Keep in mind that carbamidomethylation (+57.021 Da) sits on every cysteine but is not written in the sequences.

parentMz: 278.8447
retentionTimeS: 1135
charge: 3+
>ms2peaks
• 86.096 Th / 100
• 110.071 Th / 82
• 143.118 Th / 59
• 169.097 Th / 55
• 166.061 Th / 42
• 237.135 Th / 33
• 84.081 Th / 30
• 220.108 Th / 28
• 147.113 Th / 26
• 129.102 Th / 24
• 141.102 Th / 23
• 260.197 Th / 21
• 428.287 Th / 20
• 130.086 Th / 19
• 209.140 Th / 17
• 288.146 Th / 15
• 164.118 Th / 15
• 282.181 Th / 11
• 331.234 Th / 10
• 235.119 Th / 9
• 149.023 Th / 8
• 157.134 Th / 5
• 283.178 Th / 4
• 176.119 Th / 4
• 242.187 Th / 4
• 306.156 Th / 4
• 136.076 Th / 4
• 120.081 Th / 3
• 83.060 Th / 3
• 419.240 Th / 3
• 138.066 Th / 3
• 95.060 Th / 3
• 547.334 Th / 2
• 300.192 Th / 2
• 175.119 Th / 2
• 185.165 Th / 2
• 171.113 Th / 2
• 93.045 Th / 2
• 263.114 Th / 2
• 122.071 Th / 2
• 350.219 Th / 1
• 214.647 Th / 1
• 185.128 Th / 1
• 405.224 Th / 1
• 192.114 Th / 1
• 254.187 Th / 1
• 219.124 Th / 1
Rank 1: GLVHPALK
Chance of being right: 0.99
Competing matches: -
Modifications: none; Theoretical neutral mass: 833.5123 Da; Backbone bonds with an ion: 6 of 7; Stretches of unproven order: G1-L2
Identified fragments: [(84.081, "K-NH3 immonium"), (86.096, "L/I immonium"), (110.071, "H immonium"), (129.102, "y1-H2O"), (130.086, "y1-NH3"), (141.102, "internal-PA-CO"), (143.118, "a2"), (147.113, "y1"), (157.134, "internal-AL-CO"), (169.097, "internal-PA"), (171.113, "b2"), (185.128, "internal-AL"), (209.140, "internal-VH-CO"), (214.647, "y4 2+"), (235.119, "internal-HP"), (237.135, "internal-VH"), (242.187, "a3"), (260.197, "y2"), (282.181, "internal-PAL"), (283.178, "y5 2+"), (306.156, "internal-HPA"), (331.234, "y3"), (350.219, "internal-LVH"), (405.224, "internal-VHPA"), (419.240, "internal-HPAL"), (428.287, "y4")]

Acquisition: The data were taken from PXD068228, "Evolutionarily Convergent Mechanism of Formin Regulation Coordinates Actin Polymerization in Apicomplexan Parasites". Sample species: Toxoplasma gondii ME49. Recorded for this sample: strain: ME49; extract: in-gel tryptic digest. The digesting enzyme was trypsin. Acquired on Orbitrap Eclipse.